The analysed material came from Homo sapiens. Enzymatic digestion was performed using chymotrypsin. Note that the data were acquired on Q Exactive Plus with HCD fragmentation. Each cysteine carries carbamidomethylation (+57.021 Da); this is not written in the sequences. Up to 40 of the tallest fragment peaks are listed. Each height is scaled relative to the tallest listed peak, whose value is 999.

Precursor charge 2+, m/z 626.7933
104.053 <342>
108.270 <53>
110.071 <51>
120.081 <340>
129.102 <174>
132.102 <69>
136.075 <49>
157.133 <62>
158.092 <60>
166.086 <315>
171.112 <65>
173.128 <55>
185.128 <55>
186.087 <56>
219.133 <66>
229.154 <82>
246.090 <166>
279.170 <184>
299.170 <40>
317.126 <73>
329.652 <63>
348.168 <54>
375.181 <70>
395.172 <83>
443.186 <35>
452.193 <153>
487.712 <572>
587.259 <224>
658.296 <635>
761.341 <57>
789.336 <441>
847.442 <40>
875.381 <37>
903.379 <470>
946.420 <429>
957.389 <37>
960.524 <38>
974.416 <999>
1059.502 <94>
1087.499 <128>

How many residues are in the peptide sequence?
The peptide is 11 residues long.

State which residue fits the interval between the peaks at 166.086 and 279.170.
The step is 113.084; leucine or isoleucine (L/I) has residue mass 113.084 and matches it.

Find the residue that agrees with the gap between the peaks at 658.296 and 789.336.
The residue mass of methionine (M) is 131.040, which matches the gap of 131.040.

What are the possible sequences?
RMSPDAMNALF (99%)

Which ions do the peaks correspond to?
b9 at 974.416; b6 at 658.296; b9(2+) at 487.712; b8 at 903.379; b7 at 789.336; a9 at 946.420; imm(M) at 104.053; imm(F) at 120.081; y1 at 166.086; b5 at 587.259; y2 at 279.170; int. MN at 246.090; b8(2+) at 452.193; b10 at 1087.499; a10 at 1059.502; b7(2+) at 395.172; int. AMN at 317.126; b3 at 375.181; b6(2+) at 329.652; int. AL-CO at 157.133; int. NA-CO at 158.092; a7 at 761.341; int. NA at 186.087; int. AL at 185.128; int. NAL at 299.170; b9-NH3 at 957.389; a8 at 875.381; b8-H2O(2+) at 443.186

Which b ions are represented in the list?
b3, b5, b6, b7, b8, b9 and b10.

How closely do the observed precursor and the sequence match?
theoretical_mz=626.7943; error=-1.6 ppm.